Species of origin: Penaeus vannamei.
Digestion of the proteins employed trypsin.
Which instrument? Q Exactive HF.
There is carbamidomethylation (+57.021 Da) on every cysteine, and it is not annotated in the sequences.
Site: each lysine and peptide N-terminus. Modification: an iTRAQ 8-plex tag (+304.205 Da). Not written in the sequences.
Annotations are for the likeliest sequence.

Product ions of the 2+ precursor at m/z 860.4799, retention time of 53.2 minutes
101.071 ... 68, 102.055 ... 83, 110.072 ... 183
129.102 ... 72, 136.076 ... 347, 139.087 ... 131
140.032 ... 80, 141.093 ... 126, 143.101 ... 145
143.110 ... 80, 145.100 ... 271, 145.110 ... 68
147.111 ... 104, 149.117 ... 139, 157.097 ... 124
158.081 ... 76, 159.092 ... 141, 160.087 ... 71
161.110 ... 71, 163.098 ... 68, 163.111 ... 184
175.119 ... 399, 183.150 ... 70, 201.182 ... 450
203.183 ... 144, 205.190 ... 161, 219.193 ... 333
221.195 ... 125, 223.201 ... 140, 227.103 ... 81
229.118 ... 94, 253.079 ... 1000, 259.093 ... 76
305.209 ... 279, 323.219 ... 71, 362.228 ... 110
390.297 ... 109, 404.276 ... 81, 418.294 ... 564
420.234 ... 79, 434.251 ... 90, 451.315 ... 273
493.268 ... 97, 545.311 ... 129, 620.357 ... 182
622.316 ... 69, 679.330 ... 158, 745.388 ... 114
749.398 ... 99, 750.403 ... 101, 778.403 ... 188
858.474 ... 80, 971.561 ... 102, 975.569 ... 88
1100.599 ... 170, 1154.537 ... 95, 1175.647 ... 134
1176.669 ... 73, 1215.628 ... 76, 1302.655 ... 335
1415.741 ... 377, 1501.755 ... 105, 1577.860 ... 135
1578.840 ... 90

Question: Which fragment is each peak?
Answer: 175.119 [y1 +R]; 545.311 [y5]; 745.388 [y7 +AE]; 858.474 [y8 +L]; 971.561 [y9 +L]; 1100.599 [y10 +E]; 1215.628 [y11 +D]; 1302.655 [y12 +S]; 418.294 [b1 +L]; 620.357 [b3 +SD]; 749.398 [b4 +E]; 975.569 [b6 +LL]; 1175.647 [b8 +AE]; 390.297 [a1]; 102.055 [imm(E)]

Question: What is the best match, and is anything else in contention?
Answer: LSDELLAEVAAER (99%)

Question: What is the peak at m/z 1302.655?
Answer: The identity of the m/z 1302.655 peak is y12: the last 12 residues (SDELLAEVAAER), charge 1+.

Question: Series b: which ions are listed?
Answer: b1, b3, b4, b6 and b8.

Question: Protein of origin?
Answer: Uncharacterized protein (C7M84_009945, A0A423UA80), residues 37 to 49.